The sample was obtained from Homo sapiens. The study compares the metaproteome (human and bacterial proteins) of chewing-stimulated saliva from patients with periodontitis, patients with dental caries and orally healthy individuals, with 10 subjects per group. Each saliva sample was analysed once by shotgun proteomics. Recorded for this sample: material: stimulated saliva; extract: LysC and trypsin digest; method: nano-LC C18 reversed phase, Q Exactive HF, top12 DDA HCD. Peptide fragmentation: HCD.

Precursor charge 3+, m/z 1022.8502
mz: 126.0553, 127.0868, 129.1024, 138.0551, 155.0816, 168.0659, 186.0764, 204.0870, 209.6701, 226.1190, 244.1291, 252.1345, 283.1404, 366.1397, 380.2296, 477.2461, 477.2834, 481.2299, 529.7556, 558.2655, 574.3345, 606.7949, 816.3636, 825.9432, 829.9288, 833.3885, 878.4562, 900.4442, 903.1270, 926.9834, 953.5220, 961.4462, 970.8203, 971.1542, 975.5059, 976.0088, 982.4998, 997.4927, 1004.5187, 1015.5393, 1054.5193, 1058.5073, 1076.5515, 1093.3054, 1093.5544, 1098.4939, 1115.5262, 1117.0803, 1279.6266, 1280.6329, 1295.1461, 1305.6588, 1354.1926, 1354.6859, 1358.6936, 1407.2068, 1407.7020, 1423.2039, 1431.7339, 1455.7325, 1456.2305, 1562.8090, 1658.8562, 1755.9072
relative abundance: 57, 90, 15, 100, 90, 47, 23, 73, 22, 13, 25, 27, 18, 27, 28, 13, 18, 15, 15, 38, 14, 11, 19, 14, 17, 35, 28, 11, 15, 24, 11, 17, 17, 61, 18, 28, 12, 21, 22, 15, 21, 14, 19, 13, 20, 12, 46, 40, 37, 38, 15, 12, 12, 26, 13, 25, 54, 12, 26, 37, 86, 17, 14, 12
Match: GPPPQGGNKPQGPPPPGKPQGPPPQGDNKSR picked at isotope +1 (confidence 50%); or GPPPQGGN[Deamidated]KPQGPPPPGKPQGPPPQGDNKSR (confidence 35%)
Explained peaks (top candidate):
127.0868 a2
155.0816 b2
1456.2305 y29²⁺
1117.0803 y22²⁺
1280.6329 y12
976.0088 y19²⁺
380.2296 int. PPGK
252.1345 b3
1004.5187 y20²⁺
283.1404 int. PQG
477.2834 int. PPPGK
1562.8090 y15
574.3345 int. PPPPGK
477.2461 b5